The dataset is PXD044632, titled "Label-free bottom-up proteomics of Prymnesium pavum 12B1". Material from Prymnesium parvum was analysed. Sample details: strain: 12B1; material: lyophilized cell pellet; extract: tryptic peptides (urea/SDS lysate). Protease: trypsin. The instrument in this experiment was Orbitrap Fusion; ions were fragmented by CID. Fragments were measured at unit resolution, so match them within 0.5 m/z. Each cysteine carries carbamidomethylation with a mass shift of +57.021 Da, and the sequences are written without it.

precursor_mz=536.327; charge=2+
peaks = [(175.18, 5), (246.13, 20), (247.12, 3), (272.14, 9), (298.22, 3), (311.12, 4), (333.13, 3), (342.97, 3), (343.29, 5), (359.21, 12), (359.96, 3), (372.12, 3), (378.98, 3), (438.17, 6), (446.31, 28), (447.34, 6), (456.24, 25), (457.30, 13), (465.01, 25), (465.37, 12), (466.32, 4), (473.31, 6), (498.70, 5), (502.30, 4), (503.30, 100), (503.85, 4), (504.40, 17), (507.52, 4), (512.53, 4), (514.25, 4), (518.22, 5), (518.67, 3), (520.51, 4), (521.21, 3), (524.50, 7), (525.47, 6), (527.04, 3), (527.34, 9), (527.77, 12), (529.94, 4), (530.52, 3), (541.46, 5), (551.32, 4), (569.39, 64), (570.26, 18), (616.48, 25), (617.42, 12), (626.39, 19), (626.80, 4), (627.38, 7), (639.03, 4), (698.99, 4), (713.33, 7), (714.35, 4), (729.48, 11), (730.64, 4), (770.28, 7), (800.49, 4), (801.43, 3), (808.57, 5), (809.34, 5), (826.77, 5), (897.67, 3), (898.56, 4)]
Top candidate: SALALLGSLAR
How sure: 0.99
Modified residues: none
Chemical formula: C47H86N14O14
Calculated monoisotopic mass: 1070.6448 Da
Bond coverage: 8 of 10
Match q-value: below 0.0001
From protein: MYND-type domain-containing protein (AB1Y20_004386, A0AB34IW32)
Protein's organism: Prymnesium parvum
Observed mass: 1070.639 Da
Interpreted peaks: 175.18: y1, 246.13: y2, 359.21: y3, 446.31: y4, 503.30: y5, 616.48: y6, 729.48: y7, 800.49: y8, 272.14: b3, 343.29: b4, 456.24: b5, 569.39: b6, 626.39: b7, 713.33: b8, 897.67: b10, 551.32: b6-H2O, 808.57: b9-H2O, 527.34: precursor-H2O(2+), 447.34: y4 M+1, 570.26: b6 M+1, 617.42: y6 M+1, 730.64: y7 M+1